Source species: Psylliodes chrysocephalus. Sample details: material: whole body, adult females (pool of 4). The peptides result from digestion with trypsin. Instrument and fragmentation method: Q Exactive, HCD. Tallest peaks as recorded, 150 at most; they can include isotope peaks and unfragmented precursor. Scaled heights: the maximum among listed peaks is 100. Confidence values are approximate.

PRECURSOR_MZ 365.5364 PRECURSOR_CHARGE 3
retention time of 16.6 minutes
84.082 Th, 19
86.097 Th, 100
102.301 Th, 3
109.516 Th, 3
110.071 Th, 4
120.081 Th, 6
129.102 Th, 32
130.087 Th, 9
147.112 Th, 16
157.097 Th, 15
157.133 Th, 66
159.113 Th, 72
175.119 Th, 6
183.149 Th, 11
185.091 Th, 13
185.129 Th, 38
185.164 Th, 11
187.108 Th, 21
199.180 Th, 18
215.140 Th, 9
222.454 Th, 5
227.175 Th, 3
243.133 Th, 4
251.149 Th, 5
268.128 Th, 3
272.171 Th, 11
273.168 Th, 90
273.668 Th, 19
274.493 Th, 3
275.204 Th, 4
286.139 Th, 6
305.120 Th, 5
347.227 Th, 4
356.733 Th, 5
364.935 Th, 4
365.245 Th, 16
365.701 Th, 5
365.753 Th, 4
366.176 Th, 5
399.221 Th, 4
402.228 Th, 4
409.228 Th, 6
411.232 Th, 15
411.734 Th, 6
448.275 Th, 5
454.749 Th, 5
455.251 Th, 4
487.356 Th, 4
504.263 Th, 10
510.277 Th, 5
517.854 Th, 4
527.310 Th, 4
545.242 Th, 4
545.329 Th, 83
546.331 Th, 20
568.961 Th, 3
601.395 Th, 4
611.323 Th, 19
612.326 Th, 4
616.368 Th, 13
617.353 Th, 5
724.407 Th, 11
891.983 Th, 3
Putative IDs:
1) SVSPLTTHPR (confidence 99%)
Mods: none
Calculated monoisotopic mass: 1093.5880 Da
Error: -0.6 ppm
Matched intensity: 33%
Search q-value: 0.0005
Protein: Strictosidine synthase conserved region domain-containing protein (PSYICH_LOCUS11366, A0A9P0D256)
Position in protein: 344-353
Organism: Psylliodes chrysocephalus
Precursor neutral mass: 1093.587 Da
Order taken from the database: S1-V2
Peak labels:
ion	m/z
y1	175.119
y2	272.171
y3	409.228
y4	510.277
y5	611.323
y6	724.407
y7^2	411.232
y7^3	274.493
y8^2	454.749
b2	187.108
y7-H2O^2	402.228
a2	159.113
int(SPLT)	399.221
imm. L/I	86.097
imm. H	110.071
y7^2+i	411.734
y8^2+i	455.251
y5+i	612.326